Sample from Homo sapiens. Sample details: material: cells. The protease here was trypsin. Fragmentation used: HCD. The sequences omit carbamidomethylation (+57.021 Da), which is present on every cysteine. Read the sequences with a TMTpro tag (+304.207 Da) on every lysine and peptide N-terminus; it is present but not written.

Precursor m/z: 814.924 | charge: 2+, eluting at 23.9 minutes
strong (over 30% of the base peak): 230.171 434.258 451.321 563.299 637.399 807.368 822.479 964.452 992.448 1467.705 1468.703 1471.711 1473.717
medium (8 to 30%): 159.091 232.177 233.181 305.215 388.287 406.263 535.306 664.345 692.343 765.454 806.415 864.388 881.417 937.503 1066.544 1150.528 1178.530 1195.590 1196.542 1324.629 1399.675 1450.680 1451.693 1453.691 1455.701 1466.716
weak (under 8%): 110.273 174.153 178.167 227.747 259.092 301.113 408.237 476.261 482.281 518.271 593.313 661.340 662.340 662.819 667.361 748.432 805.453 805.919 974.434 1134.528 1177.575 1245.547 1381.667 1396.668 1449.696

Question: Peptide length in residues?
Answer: Peptide length = 8 residues.

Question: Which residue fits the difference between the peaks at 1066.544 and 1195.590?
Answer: It works out to 129.046, which fits glutamate (E) (residue mass 129.043).

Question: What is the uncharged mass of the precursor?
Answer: Using (m/z − 1.00728) × 2, the mass is 1627.833 Da.

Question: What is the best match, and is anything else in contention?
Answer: EEEDGQWK, 99%

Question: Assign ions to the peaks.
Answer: 451.32 y1; 637.40 y2; 765.45 y3; 822.48 y4; 937.50 y5; 1066.54 y6; 1195.59 y7; 434.26 b1; 563.30 b2; 692.34 b3; 807.37 b4; 864.39 b5; 992.45 b6; 1178.53 b7; 748.43 y3-NH3; 805.45 y4-NH3; 1177.58 y7-H2O; 974.43 b6-H2O; 406.26 a1; 535.31 a2; 664.35 a3; 964.45 a6; 1150.53 a7; 805.92 prec-H2O(2+); 806.42 prec-NH3(2+); 259.09 internal EE; 301.11 internal DGQ; 159.09 imm(W); 305.22 tag ion

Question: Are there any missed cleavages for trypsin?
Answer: Missed sites: 0.

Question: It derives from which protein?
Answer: Protein SEC13 homolog (SEC13, P55735), residues 196 to 203.

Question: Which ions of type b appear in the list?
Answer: b1, b2, b3, b4, b5, b6 and b7.

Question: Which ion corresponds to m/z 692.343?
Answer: The m/z 692.343 peak is b3, meaning the first 3 residues (EEE), charge 1+.